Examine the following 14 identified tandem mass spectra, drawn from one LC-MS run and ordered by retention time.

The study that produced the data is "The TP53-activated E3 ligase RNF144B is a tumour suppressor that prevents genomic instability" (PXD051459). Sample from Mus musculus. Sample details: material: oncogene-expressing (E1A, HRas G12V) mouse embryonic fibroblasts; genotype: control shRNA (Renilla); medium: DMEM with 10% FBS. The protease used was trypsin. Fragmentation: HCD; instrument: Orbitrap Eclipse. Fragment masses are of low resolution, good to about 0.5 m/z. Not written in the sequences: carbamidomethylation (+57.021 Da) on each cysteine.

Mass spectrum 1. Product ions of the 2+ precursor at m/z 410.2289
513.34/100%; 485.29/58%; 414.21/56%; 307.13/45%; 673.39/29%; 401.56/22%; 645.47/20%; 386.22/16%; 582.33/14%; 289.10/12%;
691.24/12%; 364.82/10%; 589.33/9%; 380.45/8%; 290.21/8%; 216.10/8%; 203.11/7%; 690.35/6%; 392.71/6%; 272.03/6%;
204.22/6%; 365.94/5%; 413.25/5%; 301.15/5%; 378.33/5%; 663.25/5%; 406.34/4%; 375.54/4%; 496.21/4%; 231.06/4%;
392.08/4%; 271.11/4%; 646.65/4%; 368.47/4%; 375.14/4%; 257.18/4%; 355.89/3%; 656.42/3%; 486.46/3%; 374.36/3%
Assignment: RGSIVCK
Confidence: fairly high
Mods: only the fixed ones
Monoisotopic mass: 818.4433 Da
Precursor mass error: -0.0 ppm
Source protein: Phosphoribosyl pyrophosphate synthase-associated protein 1 (Prpsap1, Q9D0M1)
Measured neutral mass: 818.443 Da
Matched peaks:
307.13: y2
406.34: y3
663.25: y6
301.15: b3
414.21: b4
513.34: b5
673.39: b6
289.10: y2-H2O
589.33: y5-NH3
496.21: b5-NH3
386.22: a4
485.29: a5

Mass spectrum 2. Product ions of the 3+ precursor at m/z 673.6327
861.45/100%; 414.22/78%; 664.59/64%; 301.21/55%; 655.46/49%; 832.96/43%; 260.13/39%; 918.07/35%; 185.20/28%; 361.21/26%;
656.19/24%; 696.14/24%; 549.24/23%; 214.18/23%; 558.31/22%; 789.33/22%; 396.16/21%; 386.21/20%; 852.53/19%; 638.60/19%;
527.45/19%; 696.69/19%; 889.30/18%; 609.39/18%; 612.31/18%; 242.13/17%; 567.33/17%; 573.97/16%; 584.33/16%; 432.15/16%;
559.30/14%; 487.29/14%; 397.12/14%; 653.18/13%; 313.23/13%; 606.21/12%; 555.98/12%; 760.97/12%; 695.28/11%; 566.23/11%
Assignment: LALGSGESSAAADGHSCSEGR
Confidence: high
Mods: only the fixed ones
Monoisotopic mass: 2017.8759 Da
Precursor mass error: +0.2 ppm
Measured neutral mass: 2017.876 Da
Matched peaks:
361.21: y3
695.28: y6
889.30: y8
573.97: y11(2+)
609.39: y12(2+)
653.18: y13(2+)
696.69: y14(2+)
760.97: y15(2+)
789.33: y16(2+)
832.96: y17(2+)
861.45: y18(2+)
918.07: y19(2+)
185.20: b2
566.23: b13(2+)
214.18: y2-H2O
852.53: y18-H2O(2+)

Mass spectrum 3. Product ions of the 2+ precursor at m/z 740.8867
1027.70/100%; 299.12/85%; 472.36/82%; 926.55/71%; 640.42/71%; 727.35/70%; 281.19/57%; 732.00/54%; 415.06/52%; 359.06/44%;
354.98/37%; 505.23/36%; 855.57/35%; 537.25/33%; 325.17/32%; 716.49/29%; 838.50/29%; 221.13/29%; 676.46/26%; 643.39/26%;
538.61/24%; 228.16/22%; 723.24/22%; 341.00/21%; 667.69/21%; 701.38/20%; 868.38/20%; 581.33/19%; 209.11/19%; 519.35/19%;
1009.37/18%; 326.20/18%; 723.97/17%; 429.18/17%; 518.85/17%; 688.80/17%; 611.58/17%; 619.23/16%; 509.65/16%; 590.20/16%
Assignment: EPVQTAQSPAPVEK
Confidence: high
Mods: none
Monoisotopic mass: 1479.7569 Da
Precursor mass error: +1.3 ppm
Source protein: SR-related and CTD-associated factor 8 (Scaf8, Q6DID3)
Measured neutral mass: 1479.759 Da
Matched peaks:
472.36: y4
640.42: y6
727.35: y7
855.57: y8
926.55: y9
1027.70: y10
676.46: y13(2+)
326.20: b3
838.50: y8-NH3
209.11: b2-H2O
537.25: b5-H2O
732.00: parent-H2O(2+)

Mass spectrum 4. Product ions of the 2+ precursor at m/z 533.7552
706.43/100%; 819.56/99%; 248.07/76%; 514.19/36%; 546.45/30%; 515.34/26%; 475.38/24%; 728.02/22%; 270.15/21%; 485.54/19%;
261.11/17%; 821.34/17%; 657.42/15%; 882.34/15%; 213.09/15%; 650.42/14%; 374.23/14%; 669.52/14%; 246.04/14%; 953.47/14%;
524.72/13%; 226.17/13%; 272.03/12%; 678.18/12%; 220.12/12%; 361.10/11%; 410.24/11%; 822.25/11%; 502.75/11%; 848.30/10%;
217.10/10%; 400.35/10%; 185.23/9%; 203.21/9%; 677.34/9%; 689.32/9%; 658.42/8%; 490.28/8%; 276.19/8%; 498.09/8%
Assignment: SCICATLNK
Confidence: high
Mods: only the fixed ones
Monoisotopic mass: 1065.4947 Da
Precursor mass error: +1.1 ppm
Source protein: SKA complex subunit 2 (Ska2, Q9CR46)
Measured neutral mass: 1065.496 Da
Matched peaks:
261.11: y2
374.23: y3
475.38: y4
546.45: y5
706.43: y6
819.56: y7
410.24: y7(2+)
490.28: y8(2+)
248.07: b2
361.10: b3
689.32: y6-NH3
220.12: a2
524.72: parent-H2O(2+)

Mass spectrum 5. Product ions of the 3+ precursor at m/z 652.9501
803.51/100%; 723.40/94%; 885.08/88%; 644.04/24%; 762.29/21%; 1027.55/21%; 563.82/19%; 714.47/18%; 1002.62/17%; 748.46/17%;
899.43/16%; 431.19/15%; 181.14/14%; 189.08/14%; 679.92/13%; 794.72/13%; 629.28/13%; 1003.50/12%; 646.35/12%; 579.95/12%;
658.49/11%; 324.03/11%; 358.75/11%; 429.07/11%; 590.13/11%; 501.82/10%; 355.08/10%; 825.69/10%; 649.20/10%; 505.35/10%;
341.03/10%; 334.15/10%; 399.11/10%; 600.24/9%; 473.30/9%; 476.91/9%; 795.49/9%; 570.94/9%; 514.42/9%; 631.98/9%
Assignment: STYCSTMVQHCEALNR
Confidence: high
Mods: only the fixed ones
Monoisotopic mass: 1955.8288 Da
Precursor mass error: -0.2 ppm
Source protein: GPN-loop GTPase 3 (Gpn3, Q9D3W4)
Measured neutral mass: 1955.828 Da
Matched peaks:
473.30: y4
762.29: y6
899.43: y7
1027.55: y8
514.42: y8(2+)
563.82: y9(2+)
629.28: y10(2+)
679.92: y11(2+)
723.40: y12(2+)
803.51: y13(2+)
885.08: y14(2+)
189.08: b2
505.35: y8-H2O(2+)
714.47: y12-H2O(2+)
334.15: b3-H2O
324.03: a3

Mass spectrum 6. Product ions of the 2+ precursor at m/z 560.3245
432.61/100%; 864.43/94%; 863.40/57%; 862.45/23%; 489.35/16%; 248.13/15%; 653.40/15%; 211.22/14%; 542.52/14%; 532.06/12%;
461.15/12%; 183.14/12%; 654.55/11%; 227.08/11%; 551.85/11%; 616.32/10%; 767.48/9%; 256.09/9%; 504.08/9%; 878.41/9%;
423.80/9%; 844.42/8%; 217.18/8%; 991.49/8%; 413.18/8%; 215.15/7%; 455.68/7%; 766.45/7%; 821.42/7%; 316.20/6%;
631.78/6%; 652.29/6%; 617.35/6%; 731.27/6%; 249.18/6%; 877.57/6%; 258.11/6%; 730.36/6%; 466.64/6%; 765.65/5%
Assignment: KFIDQVIEK
Confidence: fairly high
Mods: none
Monoisotopic mass: 1118.6336 Da
Precursor mass error: +0.8 ppm
Source protein: Poly(A)-specific ribonuclease PARN (Parn, Q8VDG3)
Measured neutral mass: 1118.634 Da
Matched peaks:
616.32: y5
991.49: y8
248.13: a2
844.42: y7 or b7

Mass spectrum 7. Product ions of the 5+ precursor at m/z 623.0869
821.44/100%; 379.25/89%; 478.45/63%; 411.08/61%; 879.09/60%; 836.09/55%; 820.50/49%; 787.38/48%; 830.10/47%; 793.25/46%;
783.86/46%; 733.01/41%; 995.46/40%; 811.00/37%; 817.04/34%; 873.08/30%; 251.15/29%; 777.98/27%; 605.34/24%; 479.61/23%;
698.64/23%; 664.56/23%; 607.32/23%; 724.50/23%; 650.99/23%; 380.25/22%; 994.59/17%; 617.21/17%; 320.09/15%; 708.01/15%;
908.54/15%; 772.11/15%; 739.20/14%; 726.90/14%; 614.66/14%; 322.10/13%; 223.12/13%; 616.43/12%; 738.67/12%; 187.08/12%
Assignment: EPERPVQHEESIEGEADHSGYAGEVGFR
Confidence: fairly high
Mods: none
Monoisotopic mass: 3110.3966 Da
Precursor mass error: +0.5 ppm
Source protein: Ubiquitin recognition factor in ER-associated degradation protein 1 (Ufd1, P70362)
Measured neutral mass: 3110.398 Da
Matched peaks:
322.10: y2
379.25: y3
478.45: y4
607.32: y5
664.56: y6
616.43: b10(2+)
793.25: b21(3+)
817.04: b22(3+)
836.09: b23(3+)
879.09: b24(3+)
380.25: y3 isotope
479.61: y4 isotope

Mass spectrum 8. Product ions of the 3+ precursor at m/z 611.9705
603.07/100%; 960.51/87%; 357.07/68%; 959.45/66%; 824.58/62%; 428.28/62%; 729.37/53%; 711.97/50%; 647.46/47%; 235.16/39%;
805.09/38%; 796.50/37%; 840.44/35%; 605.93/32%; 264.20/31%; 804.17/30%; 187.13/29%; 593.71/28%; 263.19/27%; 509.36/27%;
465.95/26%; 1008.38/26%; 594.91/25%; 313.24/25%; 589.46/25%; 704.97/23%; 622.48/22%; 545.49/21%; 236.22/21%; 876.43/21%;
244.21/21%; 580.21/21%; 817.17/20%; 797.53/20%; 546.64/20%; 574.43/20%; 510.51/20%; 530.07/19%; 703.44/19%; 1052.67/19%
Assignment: GPASVEGALDLSDGHPPSK
Confidence: high
Mods: none
Monoisotopic mass: 1832.8905 Da
Precursor mass error: -0.4 ppm
Measured neutral mass: 1832.890 Da
Matched peaks:
428.28: y4
622.48: y6
824.58: y8
1052.67: y10
647.46: y13(2+)
711.97: y14(2+)
805.09: y16(2+)
840.44: y17(2+)
574.43: y11-H2O(2+)
580.21: b7-H2O

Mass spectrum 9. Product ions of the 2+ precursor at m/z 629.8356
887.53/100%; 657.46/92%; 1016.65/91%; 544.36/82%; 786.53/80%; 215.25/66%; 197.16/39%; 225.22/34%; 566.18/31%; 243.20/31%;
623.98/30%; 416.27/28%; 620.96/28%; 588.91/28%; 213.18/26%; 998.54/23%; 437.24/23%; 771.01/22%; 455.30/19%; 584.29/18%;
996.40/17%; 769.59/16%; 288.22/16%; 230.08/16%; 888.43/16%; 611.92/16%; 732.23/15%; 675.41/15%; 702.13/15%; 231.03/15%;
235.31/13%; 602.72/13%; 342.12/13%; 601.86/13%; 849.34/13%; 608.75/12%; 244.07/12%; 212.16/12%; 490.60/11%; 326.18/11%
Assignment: ELETEIQQLR
Confidence: high
Mods: none
Monoisotopic mass: 1257.6565 Da
Precursor mass error: +0.1 ppm
Source protein: Protein diaphanous homolog 2 (Diaph2, O70566)
Measured neutral mass: 1257.657 Da
Matched peaks:
288.22: y2
416.27: y3
544.36: y4
657.46: y5
786.53: y6
887.53: y7
1016.65: y8
243.20: b2
998.54: y8-H2O
225.22: b2-H2O
455.30: b4-H2O
584.29: b5-H2O
215.25: a2
620.96: parent-H2O(2+)
888.43: y7 isotope

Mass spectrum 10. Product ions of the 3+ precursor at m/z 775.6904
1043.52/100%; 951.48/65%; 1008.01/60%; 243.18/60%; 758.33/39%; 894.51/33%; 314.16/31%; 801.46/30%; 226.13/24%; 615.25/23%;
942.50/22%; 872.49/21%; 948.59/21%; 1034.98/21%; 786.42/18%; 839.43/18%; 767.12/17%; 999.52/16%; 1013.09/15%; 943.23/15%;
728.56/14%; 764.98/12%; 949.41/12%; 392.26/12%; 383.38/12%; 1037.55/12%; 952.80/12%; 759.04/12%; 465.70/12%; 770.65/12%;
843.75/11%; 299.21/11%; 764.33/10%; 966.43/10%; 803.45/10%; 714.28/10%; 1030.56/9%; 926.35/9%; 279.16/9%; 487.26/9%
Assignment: RALASNTSFFSGCSPIQEESH
Confidence: fairly high
Mods: only the fixed ones
Monoisotopic mass: 2324.0492 Da
Precursor mass error: +0.1 ppm
Source protein: Chromosome-associated kinesin KIF4 (Kif4, P33174)
Measured neutral mass: 2324.049 Da
Matched peaks:
243.18: y2
839.43: y7
926.35: y8
714.28: b7
801.46: b8
948.59: b9
949.41: b9 isotope

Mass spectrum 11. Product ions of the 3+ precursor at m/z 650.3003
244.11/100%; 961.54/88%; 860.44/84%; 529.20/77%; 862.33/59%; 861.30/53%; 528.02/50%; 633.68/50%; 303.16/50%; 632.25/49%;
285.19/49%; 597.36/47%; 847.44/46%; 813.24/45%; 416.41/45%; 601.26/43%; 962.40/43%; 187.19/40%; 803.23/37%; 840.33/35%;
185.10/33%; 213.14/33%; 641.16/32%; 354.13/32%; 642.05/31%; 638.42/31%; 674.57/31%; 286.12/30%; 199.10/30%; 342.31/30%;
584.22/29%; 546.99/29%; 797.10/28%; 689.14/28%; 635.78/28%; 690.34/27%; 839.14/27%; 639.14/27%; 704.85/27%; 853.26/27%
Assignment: GSNTDAPDVMTGNCLLQR
Confidence: fairly high
Mods: only the fixed ones
Monoisotopic mass: 1947.8779 Da
Precursor mass error: +0.6 ppm
Source protein: Rabankyrin-5 (Ankfy1, Q810B6)
Measured neutral mass: 1947.879 Da
Matched peaks:
303.16: y2
416.41: y3
529.20: y4
689.14: y5
803.23: y6
860.44: y7
961.54: y8
546.99: y9(2+)
285.19: y2-H2O
342.31: b4-H2O
861.30: y7 isotope
962.40: y8 isotope

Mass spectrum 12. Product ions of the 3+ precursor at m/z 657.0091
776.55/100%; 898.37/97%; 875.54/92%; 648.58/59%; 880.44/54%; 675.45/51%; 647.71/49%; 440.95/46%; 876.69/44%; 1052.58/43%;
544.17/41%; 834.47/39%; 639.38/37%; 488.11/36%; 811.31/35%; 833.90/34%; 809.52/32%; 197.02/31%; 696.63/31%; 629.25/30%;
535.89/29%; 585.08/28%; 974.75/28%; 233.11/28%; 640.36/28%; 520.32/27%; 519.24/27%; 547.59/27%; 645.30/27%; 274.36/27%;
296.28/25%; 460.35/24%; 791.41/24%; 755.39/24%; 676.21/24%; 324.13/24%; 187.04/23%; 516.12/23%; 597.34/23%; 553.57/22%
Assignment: (ac)-SDKDPPESPVVTGVASTLK
Confidence: high
Mods: acetylation on the N-terminus
Monoisotopic mass: 1968.0052 Da
Precursor mass error: +0.2 ppm
Source protein: Protein FAM114A2 (Fam114a2, Q8VE88)
Measured neutral mass: 1968.005 Da
Matched peaks:
519.24: y5
675.45: y7
776.55: y8
875.54: y9
974.75: y10
187.04: b3(2+)
585.08: b5
811.31: b7
898.37: b8
547.59: b10(2+)
597.34: b11(2+)
647.71: b12(2+)
880.44: b8-H2O
488.11: b4 or y10(2+)
876.69: y9 isotope

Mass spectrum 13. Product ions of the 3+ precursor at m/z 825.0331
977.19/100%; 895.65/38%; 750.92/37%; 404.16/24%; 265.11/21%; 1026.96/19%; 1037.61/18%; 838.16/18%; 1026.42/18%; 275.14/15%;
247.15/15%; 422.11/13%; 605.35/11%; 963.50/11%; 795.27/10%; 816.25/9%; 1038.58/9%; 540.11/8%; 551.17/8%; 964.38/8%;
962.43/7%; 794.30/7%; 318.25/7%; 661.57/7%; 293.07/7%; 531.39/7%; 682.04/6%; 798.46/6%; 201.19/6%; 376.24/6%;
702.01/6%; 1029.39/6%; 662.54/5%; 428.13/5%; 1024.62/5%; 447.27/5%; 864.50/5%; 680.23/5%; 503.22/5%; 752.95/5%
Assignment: EYEVYDSSPHLECLAEFQEK
Confidence: high
Mods: only the fixed ones
Monoisotopic mass: 2472.0791 Da
Precursor mass error: -0.7 ppm
Source protein: Kinetochore protein Spc25 (Spc25, Q3UA16)
Measured neutral mass: 2472.077 Da
Matched peaks:
404.16: y3
551.17: y4
680.23: y5
376.24: y6(2+)
864.50: y7
750.92: y12(2+)
794.30: y13(2+)
838.16: y14(2+)
895.65: y15(2+)
977.19: y16(2+)
293.07: b2
422.11: b3
275.14: b2-H2O
503.22: b4-H2O
265.11: a2
1026.42: y17(2+) or b17-H2O(2+)

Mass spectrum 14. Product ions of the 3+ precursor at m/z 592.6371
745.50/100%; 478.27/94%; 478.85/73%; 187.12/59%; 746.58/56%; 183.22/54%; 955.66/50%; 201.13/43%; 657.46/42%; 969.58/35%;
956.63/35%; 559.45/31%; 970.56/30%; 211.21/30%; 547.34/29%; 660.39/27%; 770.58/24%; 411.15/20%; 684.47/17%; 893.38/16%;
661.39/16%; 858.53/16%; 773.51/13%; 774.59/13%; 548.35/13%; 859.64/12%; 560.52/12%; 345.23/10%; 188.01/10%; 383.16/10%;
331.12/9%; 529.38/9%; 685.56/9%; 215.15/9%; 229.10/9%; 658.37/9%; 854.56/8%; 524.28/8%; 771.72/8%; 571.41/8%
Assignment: CLAMCEQILGALLQR
Confidence: fairly high
Mods: only the fixed ones
Monoisotopic mass: 1774.8892 Da
Precursor mass error: +0.1 ppm
Source protein: N-acylglucosamine 2-epimerase (Renbp, P82343)
Measured neutral mass: 1774.889 Da
Matched peaks:
529.38: y4
657.46: y6
770.58: y7
345.23: b3
893.38: b7
658.37: y6 isotope
771.72: y7 isotope